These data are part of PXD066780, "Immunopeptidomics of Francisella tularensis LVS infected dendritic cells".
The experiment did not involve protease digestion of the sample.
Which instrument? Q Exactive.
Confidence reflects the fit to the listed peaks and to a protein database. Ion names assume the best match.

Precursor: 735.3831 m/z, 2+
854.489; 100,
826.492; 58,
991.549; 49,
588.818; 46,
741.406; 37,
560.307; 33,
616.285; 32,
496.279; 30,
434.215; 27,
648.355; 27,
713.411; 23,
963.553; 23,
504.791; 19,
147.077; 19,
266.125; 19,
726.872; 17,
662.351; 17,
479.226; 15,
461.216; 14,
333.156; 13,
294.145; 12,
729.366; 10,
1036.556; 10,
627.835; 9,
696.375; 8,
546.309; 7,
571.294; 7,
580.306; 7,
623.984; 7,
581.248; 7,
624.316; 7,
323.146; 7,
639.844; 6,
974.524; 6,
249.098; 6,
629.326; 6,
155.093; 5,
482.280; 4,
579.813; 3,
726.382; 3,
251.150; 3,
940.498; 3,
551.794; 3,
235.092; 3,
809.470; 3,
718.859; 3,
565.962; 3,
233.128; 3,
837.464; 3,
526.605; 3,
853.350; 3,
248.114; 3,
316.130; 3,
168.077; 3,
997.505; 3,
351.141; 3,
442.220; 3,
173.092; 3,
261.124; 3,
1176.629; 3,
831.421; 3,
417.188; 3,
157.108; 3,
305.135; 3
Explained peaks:
* 147.077 = y1+
* 251.150 = int(IH)
* 266.125 = int(HQ)
* 294.145 = y2+
* 323.146 = int(HQG)
* 333.156 = y3-H2O+
* 417.188 = b3-NH3+
* 434.215 = b3+
* 461.216 = y4-H2O+
* 479.226 = y4+
* 496.279 = b8++
* 551.794 = b9-NH3++
* 560.307 = b9++
* 579.813 = b10-H2O++
* 580.306 = b10-NH3++
* 588.818 = b10++
* 616.285 = y5+
* 662.351 = b11++
* 713.411 = a6+
* 726.382 = p-H2O++
* 726.872 = p-NH3++
* 729.366 = y6+
* 741.406 = b6+
* 826.492 = a7+
* 837.464 = b7-NH3+
* 854.489 = b7+
* 963.553 = a8+
* 974.524 = b8-NH3+
* 991.549 = b8+
* 1036.556 = y9+
* 1176.629 = b10+
Best match: RYNPPIIHQGFQ, fairly confident, 90%
Modifications: none
Error: -4.0 ppm
Matched intensity: 78%
Bonds covered: 7 of 11
Protein match: C-C motif chemokine 6 (Ccl6, P27784)
Taxon: Mus musculus
Neutral mass: 1468.752 Da
Order not fixed by the main ion series: R1-N3, P4-I6